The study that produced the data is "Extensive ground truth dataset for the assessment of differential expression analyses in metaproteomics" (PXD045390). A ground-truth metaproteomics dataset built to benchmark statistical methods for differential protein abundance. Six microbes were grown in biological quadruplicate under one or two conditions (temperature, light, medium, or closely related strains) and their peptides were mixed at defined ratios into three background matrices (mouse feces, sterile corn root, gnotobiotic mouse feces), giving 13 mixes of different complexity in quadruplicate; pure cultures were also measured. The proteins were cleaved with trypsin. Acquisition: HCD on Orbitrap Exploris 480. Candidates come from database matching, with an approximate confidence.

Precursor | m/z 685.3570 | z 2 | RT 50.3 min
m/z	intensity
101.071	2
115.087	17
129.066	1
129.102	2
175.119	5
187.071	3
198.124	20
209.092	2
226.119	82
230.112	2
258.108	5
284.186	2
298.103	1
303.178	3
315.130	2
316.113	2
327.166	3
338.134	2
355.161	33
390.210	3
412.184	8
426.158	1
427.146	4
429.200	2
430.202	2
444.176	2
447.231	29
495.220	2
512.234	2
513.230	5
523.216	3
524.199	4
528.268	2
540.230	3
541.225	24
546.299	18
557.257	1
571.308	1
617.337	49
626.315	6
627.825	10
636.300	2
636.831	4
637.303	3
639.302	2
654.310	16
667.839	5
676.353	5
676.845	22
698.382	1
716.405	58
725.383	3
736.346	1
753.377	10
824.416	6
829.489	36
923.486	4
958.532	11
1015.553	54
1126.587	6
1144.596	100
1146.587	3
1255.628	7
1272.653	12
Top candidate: PQEGEIVAVGSGAR (confidence 99%)
Calculated monoisotopic mass: 1368.6997 Da; Explained intensity: 93%; Bonds covered: 12 of 13; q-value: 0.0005; Observed mass: 1368.699 Da
Explained peaks: Q immonium (101.071); int. GA (129.066); y(1) (175.119); int. EG (187.071); a(2) (198.124); b(2)-17 (209.092); b(2) (226.119); int. QE-28 (230.112); int. QE (258.108); int. EGE-18 (298.103); y(3) (303.178); int. QEG (315.130); int. EGE (316.113); a(3) (327.166); b(3)-17 (338.134); b(3) (355.161); y(4) (390.210); b(4) (412.184); int. EGEI (429.200); y(5)-17 (430.202); int. QEGE (444.176); y(5) (447.231); a(5) (513.230); b(5)-18 (523.216); b(5)-17 (524.199); b(5) (541.225); y(6) (546.299); y(7) (617.337); a(6) (626.315); y(13)-18^2+ (627.825); b(6)-18 (636.300); y(13)^2+ (636.831); b(6) (654.310); precursor-18^2+ (676.353); precursor-17^2+ (676.845); y(8) (716.405); a(7) (725.383); b(7)-17 (736.346); b(7) (753.377); b(8) (824.416); y(9) (829.489); b(9) (923.486); y(10) (958.532); y(11) (1015.553); y(12)-18 (1126.587); y(12) (1144.596); y(13)-17 (1255.628); y(13) (1272.653)